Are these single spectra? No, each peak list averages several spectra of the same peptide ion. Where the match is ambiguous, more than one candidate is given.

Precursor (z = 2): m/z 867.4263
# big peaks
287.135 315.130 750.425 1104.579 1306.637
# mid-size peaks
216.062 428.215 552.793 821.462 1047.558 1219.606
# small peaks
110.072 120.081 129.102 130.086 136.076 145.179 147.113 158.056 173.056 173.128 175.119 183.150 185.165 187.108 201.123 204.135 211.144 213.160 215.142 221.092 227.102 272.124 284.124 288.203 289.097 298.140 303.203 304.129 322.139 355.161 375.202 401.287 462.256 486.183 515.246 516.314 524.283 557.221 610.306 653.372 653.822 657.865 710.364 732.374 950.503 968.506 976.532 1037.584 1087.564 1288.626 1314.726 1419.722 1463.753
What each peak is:
175.119: y1
288.203: y2
401.287: y3
516.314: y4
653.372: y5
750.425: y6
821.462: y7
950.503: y8
1047.558: y9
524.283: y9 2+
1104.579: y10
552.793: y10 2+
1219.606: y11
610.306: y11 2+
1306.637: y12
653.822: y12 2+
1419.722: y13
710.364: y13 2+
216.062: b2
315.130: b3
428.215: b4
515.246: b5
1288.626: y12-H2O
287.135: a3
173.056: internal DG
173.128: internal IS-CO
185.165: internal VI-CO
201.123: internal IS
213.160: internal VI
227.102: internal PE
284.124: internal GPE
298.140: internal PEA
355.161: internal GPEA
110.072: imm(H)
ID: (+43.01)-GDVISDGPEAPHDILR
Certainty: 99%
Other possibilities: -
Modified residues: carbamylation on the N-terminus
Chemical formula: C73H116N22O27
Calculated monoisotopic mass: 1732.8380 Da
Bond coverage: 14 of 15
Protein: DNA-directed RNA polymerase subunit beta' (rpoC, P0A8T7)
Location: 1207-1222
Species: Escherichia coli

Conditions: Organism: Escherichia coli. Which fragmentation method? HCD.